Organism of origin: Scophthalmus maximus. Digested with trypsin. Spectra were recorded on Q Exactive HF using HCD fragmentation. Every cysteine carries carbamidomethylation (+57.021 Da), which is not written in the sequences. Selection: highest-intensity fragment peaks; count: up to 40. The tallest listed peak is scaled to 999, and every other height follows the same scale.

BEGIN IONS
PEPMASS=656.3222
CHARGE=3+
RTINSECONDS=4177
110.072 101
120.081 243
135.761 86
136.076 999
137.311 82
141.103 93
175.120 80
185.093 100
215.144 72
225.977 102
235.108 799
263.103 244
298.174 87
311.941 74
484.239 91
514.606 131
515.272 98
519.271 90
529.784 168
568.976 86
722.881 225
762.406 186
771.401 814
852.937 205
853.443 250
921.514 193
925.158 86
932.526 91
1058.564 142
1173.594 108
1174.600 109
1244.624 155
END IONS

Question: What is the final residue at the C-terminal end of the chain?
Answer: R, that is, arginine.

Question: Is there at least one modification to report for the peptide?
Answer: None to report.

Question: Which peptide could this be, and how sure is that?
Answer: DFYPSIADHYIEVLER
Confidence in the match: 99%
Other candidates: nothing close

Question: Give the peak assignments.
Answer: 175.12 (y1 +R), 921.51 (y7), 1058.56 (y8 +H), 529.78 (y8 2+), 1173.59 (y9 +D), 1244.62 (y10 +A), 722.88 (y12 2+ +SI), 771.40 (y13 2+ +P), 514.61 (y13 3+), 852.94 (y14 2+ +Y), 263.10 (b2 +DF), 762.41 (y13-H2O 2+), 235.11 (a2), 185.09 (internal-PS), 298.17 (internal-PSI), 484.24 (internal-PSIAD), 110.07 (imm(H)), 120.08 (imm(F)), 136.08 (imm(Y)), 853.44 (y14 2+ 13C), 1174.60 (y9 13C)